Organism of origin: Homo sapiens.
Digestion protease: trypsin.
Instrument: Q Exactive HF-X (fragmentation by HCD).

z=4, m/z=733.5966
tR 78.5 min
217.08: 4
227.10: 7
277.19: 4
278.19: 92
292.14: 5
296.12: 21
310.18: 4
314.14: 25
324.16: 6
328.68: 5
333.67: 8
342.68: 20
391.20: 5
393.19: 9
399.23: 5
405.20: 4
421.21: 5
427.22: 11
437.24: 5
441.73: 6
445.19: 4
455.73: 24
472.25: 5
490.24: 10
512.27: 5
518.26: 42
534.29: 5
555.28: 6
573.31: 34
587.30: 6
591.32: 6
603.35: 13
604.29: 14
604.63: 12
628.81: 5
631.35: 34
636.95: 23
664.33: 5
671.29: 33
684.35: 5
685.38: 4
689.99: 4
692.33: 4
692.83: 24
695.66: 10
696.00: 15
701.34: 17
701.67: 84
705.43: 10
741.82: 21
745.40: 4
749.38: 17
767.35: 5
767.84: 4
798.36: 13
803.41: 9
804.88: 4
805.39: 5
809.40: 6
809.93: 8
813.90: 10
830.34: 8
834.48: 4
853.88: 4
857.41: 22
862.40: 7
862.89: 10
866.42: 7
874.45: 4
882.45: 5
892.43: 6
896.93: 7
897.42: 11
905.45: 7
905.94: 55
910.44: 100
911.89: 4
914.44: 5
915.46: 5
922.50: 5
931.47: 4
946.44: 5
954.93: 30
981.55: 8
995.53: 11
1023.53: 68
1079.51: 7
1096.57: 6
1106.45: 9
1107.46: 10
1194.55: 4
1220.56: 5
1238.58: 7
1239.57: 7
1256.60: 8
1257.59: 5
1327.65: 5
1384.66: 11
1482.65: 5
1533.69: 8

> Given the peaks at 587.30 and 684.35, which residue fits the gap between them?
The two peaks differ by 97.05; this matches proline (P), residue mass 97.05.

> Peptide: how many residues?
Length: 26 residues.

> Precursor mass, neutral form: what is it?
Take the m/z, subtract 1.00728, multiply what remains by 4, and you get 2930.357 Da.

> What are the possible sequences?
TPGHPPPPEIPSELGAC(cam)DFEK(+4)PES(ph)PR(+6)
Assignment confidence: 99%
Also possible: nothing close

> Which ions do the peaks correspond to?
SE internal (217.08) | PE internal (227.10) | y_2 (278.19) | PGH internal (292.14) | PSE-H2O internal (296.12) | PSE internal (314.14) | PPE internal (324.16) | b_7-H2O²⁺ (333.67) | b_7²⁺ (342.68) | b_8²⁺ (391.20) | b_4 (393.19) | PPPE internal (421.21) | EIPS internal (427.22) | PPEI internal (437.24) | y_3 (445.19) | b_9²⁺ (455.73) | b_5 (490.24) | b_10²⁺ (512.27) | PPPPE internal (518.26) | PPPEI internal (534.29) | y_5-H3PO4 (573.31) | b_6 (587.30) | y_10-H3PO4²⁺ (628.81) | PPPPEI internal (631.35) | y_16³⁺ (636.95) | y_5 (671.29) | b_7 (684.35) | y_12-H3PO4²⁺ (692.83) | y_6-H3PO4 (705.43) | y_12²⁺ (741.82) | y_13-H3PO4²⁺ (749.38) | y_13²⁺ (798.36) | y_6 (803.41) | y_14-H3PO4²⁺ (813.90) | y_14-H2O²⁺ (853.88) | y_15-H3PO4²⁺ (857.41) | y_14²⁺ (862.89) | a_9 (882.45) | b_9-H2O (892.43) | y_16-H3PO4²⁺ (905.94) | b_9 (910.44) | y_7-H2O (914.44) | y_16²⁺ (954.93) | y_8-H3PO4 (981.55) | a_10 (995.53) | b_10 (1023.53) | y_8 (1079.51) | y_9-H3PO4 (1096.57) | y_9 (1194.55) | y_10-H3PO4 (1256.60) | y_11-H3PO4 (1327.65) | y_12-H3PO4 (1384.66) | y_12 (1482.65)

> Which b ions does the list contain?
b4, b5, b6, b7, b8, b9 and b10.